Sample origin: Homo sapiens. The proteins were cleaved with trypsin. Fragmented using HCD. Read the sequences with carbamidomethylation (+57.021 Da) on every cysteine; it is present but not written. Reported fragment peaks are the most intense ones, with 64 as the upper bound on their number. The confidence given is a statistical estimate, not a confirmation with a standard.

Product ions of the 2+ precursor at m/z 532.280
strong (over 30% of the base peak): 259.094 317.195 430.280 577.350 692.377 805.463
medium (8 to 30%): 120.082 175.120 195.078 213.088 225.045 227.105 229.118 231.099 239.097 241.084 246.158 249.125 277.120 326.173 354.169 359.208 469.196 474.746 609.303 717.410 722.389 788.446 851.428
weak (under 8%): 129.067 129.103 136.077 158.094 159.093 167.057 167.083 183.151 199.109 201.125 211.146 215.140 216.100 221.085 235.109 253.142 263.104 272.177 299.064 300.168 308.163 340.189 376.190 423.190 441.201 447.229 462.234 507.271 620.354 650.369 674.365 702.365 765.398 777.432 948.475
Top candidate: EQ[Deamidated]IDFLAAR
Estimated probability: 99%
Not ruled out: none
Formula: C47H74N12O16; Theoretical neutral mass: 1062.5346 Da; Intensity explained: 67%; Bonds covered: 7 of 8; Protein: Mitotic interactor and substrate of PLK1 (MISP, Q8IVT2); Location: 189-197; Protein's organism: Homo sapiens; Neutral mass: 1062.545 Da; Stretches of unproven order: E1-Q2
Annotated peaks: immonium F (120.082); y1-17 (158.094); y1 (175.120); internal ID-28 (201.125); internal ID (229.118); a2 (231.099); internal DF-28 (235.109); b2-18 (241.084); y2 (246.158); b2 (259.094); internal DF (263.104); y3-17 (300.168); y3 (317.195); b3-18 (354.169); internal IDF (376.190); y4 (430.280); internal DFLA (447.229); b4-18 (469.196); y5 (577.350); y6-18 (674.365); y6 (692.377); y7 (805.463)